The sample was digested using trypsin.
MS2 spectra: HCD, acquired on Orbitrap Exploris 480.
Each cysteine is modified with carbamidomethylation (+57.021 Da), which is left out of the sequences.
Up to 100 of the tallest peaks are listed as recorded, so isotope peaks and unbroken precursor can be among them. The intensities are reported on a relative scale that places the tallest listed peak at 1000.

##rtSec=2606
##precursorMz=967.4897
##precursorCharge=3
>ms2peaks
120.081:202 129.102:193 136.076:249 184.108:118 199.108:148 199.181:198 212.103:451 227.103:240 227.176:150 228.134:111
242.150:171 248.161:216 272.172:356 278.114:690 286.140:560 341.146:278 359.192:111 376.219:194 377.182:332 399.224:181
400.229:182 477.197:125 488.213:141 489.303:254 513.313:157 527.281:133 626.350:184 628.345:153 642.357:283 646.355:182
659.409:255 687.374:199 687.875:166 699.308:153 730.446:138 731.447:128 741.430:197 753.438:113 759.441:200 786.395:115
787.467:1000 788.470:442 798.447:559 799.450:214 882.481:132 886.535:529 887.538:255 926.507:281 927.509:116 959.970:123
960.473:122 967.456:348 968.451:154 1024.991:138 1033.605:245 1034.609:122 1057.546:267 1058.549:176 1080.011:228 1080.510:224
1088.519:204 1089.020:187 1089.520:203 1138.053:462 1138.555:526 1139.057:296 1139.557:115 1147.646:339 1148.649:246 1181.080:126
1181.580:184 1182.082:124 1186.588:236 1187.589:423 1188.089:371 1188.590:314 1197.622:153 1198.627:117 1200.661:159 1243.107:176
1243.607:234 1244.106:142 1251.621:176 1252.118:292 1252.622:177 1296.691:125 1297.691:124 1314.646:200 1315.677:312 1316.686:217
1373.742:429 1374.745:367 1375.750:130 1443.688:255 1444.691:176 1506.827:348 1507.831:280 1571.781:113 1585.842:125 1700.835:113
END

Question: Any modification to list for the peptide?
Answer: None to report.

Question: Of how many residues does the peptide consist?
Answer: Residues: 25.

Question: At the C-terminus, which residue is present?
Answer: Arginine, R.

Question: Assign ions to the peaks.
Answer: 272.172: y2 +PR, 400.229: y3 +Q, 513.313: y4 +L, 642.357: y5 +E, 741.430: y6 +V, 798.447: y7 +G, 926.507: y8 +Q, 1057.546: y9 +M, 1186.588: y10 +E, 1314.646: y11 +Q, 1443.688: y12 +E, 1571.781: y13 +K, 786.395: y13^2+, 1700.835: y14 +E, 959.970: y16^2+ +AF, 1088.519: y18^2+ +QE, 1138.053: y19^2+ +V, 1187.589: y20^2+ +V, 1251.621: y21^2+ +Q, 286.140: b3 +GDL, 399.224: b4 +L, 527.281: b5 +Q, 626.350: b6 +V, 1080.011: y18-NH3^2+, 1243.107: y21-NH3^2+, 477.197: int(EAFE), 120.081: immonium F, 799.450: y7 13C, 927.509: y8 13C, 960.473: y16^2+ 13C, 1058.549: y9 13C, 1080.510: y18-NH3^2+ 13C, 1089.020: y18^2+ 13C, 1089.520: y18^2+ 13C2, 1138.555: y19^2+ 13C, 1139.057: y19^2+ 13C2, 1139.557: y19^2+ 13C3, 1188.089: y20^2+ 13C, 1188.590: y20^2+ 13C2, 1243.607: y21-NH3^2+ 13C, 1244.106: y21-NH3^2+ 13C2, 1252.118: y21^2+ 13C, 1252.622: y21^2+ 13C2, 1444.691: y12 13C

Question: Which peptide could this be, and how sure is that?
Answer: GDLLQVVQEAFEKEQEMQGVELQPR - 0.99
Likely also present: YNVYPTYDFACPIVDSIEGVTHALR, 3+, precursor 967.46. Ions: 278.114: b2, 377.182: b3, 753.438: y7, 882.481: y8, 1197.622: y11, 1296.691: y12, 1506.827: y14